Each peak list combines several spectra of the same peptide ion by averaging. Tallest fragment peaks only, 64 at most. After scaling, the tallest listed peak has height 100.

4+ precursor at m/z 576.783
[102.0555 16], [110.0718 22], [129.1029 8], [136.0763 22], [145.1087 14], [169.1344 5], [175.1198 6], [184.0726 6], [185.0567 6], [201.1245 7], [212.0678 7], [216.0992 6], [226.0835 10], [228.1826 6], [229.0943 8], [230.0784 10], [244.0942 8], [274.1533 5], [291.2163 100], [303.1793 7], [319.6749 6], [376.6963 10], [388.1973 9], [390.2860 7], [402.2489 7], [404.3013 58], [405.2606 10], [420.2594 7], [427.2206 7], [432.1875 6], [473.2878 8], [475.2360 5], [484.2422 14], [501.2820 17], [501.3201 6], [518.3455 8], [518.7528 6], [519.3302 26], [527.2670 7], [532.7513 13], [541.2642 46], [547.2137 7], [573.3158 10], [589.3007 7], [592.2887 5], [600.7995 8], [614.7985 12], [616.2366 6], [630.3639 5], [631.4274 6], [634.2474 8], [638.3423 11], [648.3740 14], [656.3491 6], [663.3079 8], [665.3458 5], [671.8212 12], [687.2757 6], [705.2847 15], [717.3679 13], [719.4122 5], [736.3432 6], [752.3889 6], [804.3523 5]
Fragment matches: {"102.06": "immonium E", "110.07": "immonium H", "145.11": "cleaved tag", "216.10": "internal NT", "226.08": "internal NE-H2O", "229.09": "internal NN", "244.09": "internal NE", "274.15": "b1", "291.22": "y1", "319.67": "b4^2+", "376.70": "b5^2+", "388.20": "b2", "404.30": "y2", "427.22": "b6^2+", "473.29": "a3", "475.24": "b7-H2O^2+", "484.24": "b7^2+", "501.28": "b3", "501.32": "y3-H2O", "519.33": "y3", "532.75": "b8-NH3^2+", "541.26": "b8^2+", "614.80": "b9^2+", "630.36": "y4-H2O", "638.34": "b4", "648.37": "y4", "663.31": "b10-NH3^2+", "671.82": "b10^2+", "719.41": "y5", "736.34": "b11^2+", "752.39": "b5"}
Match: [iTRAQ4plex]-ENIHNTNNFNENAEDIK[iTRAQ4plex] (confident)
PTMs: an iTRAQ 4-plex tag on the N-terminus and an iTRAQ 4-plex tag on K17
Formula: C91[13C]6H150N28[15N]2O35
Monoisotopic mass: 2303.1022 Da
Intensity explained: 66%

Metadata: Taxon: Plasmodium falciparum. Ion dissociation was performed by HCD.